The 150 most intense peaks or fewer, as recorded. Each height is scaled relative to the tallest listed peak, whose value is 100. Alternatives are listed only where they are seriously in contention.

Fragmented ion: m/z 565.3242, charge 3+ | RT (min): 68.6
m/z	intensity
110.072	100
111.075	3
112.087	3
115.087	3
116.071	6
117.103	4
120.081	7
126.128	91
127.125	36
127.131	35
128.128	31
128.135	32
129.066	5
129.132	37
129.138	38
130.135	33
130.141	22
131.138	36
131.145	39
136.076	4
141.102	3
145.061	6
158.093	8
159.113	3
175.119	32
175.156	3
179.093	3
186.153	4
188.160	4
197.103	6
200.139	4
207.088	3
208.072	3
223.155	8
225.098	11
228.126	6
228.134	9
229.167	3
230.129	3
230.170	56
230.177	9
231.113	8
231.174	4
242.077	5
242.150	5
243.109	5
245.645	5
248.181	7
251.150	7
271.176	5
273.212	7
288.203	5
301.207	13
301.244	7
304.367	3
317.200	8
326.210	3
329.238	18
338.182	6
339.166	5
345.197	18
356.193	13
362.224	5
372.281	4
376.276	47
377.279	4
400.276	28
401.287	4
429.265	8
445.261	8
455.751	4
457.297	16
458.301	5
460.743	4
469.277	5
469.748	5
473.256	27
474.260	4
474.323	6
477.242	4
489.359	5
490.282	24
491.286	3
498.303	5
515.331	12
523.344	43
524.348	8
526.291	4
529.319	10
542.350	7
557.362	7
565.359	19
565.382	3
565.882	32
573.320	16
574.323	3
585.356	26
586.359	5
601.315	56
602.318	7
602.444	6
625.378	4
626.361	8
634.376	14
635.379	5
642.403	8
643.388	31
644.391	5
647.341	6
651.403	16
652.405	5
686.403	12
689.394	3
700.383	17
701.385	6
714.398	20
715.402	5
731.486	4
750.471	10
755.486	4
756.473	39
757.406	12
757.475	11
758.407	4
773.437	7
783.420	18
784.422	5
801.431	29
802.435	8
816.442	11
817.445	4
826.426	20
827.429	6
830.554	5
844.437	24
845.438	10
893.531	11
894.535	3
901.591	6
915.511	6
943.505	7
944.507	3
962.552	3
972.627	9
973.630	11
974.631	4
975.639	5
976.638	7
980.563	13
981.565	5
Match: (+229.16)-DQQLSHLQNLIR (prob. 0.99)
Modified residues: a TMT 6/10/11-plex tag on the N-terminus; Formula: C70[13C]4H125N22[15N]O22; Bond coverage: 11 of 11; From protein: Golgin subfamily B member 1 (GOLGB1, Q14789); Position in protein: 2978-2989; Taxon: Homo sapiens; Measured neutral mass: 1692.951 Da; Stretches of unproven order: none
Fragment ions:
immonium H	110.072
tag reporter	126.128
b3	601.315
cleaved tag	230.170
tag reporter	131.145
y6	756.473
tag reporter	129.138
tag reporter	129.132
tag reporter	131.138
tag reporter	127.125
tag reporter	127.131
tag reporter	130.135
tag reporter	128.135
y1	175.119
tag reporter	128.128
y5	643.388
b5	801.431
b2	473.256
tag reporter	130.141
b4	714.398
b5-H2O	783.420
b1	345.197
a3	573.320
internal LQN	356.193
y8	980.563
y4	515.331
a4	686.403
internal SH	225.098
y7	893.531
y6 isotope	757.475
internal NL	228.134
a2	445.261
y5-NH3	626.361
y1-NH3	158.093
internal HL-CO	223.155
a1	317.200
b5 isotope	802.435
a5	773.437
b3 isotope	602.318
internal HL	251.150
internal SH-CO	197.103
internal LSH	338.182
b9^2+	647.341
internal QL	242.150
b6^2+	469.748
y4-NH3	498.303
y5 isotope	644.391
b4 isotope	715.402
internal QN	243.109
internal LQNL	469.277
b5-H2O isotope	784.422
y2-NH3	271.176
y8 isotope	981.565
y2	288.203
b6-H2O^2+	460.743
b7^2+	526.291
y3	401.287
b2 isotope	474.260
internal NL-CO	200.139
cleaved tag isotope	231.174
y7 isotope	894.535
internal SH-H2O	207.088
immonium H isotope	111.075
a3 isotope	574.323
y8-H2O	962.552
immonium R-NH3	112.087

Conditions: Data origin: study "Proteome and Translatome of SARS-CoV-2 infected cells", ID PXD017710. Source species: Homo sapiens. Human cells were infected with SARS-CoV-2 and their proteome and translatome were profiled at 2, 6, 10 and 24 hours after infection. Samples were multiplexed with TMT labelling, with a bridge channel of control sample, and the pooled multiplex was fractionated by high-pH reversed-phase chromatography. Recorded for this sample: run type: fraction series; material: cells; fraction: 5. For digestion, trypsin was used. Mass spectrometer Q Exactive HF, fragmentation HCD.